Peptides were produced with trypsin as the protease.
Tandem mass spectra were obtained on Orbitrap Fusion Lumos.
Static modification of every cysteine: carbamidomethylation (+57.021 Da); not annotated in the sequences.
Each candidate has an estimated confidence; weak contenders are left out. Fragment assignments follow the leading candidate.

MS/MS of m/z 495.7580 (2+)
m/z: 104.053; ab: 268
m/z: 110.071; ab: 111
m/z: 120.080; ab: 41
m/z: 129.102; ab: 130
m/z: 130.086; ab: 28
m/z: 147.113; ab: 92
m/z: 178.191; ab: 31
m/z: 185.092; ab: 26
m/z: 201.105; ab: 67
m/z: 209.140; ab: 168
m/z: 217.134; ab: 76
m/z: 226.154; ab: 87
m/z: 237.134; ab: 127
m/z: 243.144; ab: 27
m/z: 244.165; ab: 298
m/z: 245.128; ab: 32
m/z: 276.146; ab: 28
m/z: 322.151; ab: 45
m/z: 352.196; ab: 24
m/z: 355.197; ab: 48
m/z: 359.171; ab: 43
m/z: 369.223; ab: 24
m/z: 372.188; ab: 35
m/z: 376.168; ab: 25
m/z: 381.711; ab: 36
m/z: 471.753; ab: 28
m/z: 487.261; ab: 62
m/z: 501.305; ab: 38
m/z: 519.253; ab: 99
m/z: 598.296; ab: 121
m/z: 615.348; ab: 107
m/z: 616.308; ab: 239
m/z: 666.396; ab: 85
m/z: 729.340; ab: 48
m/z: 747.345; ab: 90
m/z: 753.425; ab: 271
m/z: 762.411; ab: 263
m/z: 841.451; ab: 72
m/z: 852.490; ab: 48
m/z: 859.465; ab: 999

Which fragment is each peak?
- 147.113: y1 +K
- 244.165: y2 +P
- 501.305: y4 +KE
- 615.348: y5 +N
- 762.411: y6 +F
- 381.711: y6²⁺
- 859.465: y7 +P
- 376.168: b3 +MPF
- 747.345: b6 +NKE
- 129.102: y1-H2O
- 130.086: y1-NH3
- 226.154: y2-H2O
- 355.197: y3-H2O
- 841.451: y7-H2O
- 729.340: b6-H2O
- 201.105: a2
- 217.134: internal-PF-CO
- 243.144: internal-NK
- 245.128: internal-PF
- 359.171: internal-PFN
- 372.188: internal-NKE
- 519.253: internal-FNKE
- 616.308: internal-PFNKE
- 104.053: imm M
- 120.080: imm F

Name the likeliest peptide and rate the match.
MPFNKEPK
P(correct): 99%

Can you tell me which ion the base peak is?
m/z 859.465 is assigned as y7, that is, the last 7 residues (PFNKEPK), charge 1+.

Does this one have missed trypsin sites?
1 missed: after K5.

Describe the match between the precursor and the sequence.
From the calculated m/z, 495.7575, an error of +1.0 ppm follows.

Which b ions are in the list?
b3 and b6.